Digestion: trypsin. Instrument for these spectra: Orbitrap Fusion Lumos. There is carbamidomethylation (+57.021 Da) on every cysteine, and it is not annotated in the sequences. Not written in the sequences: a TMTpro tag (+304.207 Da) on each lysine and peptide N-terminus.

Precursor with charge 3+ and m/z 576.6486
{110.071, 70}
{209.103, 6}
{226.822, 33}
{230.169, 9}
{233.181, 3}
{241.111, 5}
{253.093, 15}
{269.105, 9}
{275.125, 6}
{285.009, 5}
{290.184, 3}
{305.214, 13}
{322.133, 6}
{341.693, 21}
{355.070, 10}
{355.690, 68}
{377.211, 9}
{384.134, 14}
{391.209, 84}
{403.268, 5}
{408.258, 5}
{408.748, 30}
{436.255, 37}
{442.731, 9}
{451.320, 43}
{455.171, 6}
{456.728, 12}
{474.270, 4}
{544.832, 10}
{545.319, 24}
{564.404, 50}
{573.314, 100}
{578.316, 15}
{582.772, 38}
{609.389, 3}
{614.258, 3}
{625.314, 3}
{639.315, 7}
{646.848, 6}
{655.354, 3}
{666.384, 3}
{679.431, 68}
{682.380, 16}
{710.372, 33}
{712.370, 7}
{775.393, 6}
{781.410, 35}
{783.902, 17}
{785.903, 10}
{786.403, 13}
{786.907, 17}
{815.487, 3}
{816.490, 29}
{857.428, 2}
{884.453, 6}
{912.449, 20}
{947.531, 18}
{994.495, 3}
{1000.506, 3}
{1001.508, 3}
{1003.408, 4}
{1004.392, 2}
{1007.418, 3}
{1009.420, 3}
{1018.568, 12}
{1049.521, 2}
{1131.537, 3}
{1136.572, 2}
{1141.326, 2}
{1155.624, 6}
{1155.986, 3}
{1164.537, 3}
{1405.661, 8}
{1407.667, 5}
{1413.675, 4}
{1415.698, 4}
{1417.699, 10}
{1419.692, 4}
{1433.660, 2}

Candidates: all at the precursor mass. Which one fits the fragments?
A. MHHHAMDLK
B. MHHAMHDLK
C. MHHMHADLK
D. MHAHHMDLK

B, sequence MHHAMHDLK.

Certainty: 0.99
Ion assignments:
451.32  y1
564.40  y2
679.43  y3
816.49  y4
408.75  y4 2+
947.53  y5
474.27  y5 2+
1018.57  y6
1155.62  y7
578.32  y7 2+
646.85  y8 2+
436.26  b1
573.31  b2
710.37  b3
355.69  b3 2+
781.41  b4
391.21  b4 2+
912.45  b5
456.73  b5 2+
1164.54  b7
582.77  b7 2+
639.32  b8 2+
408.26  a1
545.32  a2
682.38  a3
884.45  a5
209.10  int. HA
241.11  int. MH-CO
253.09  int. HD
269.11  int. MH
275.13  int. HH
384.13  int. MHD
455.17  int. AMHD
110.07  imm. H
305.21  intact tag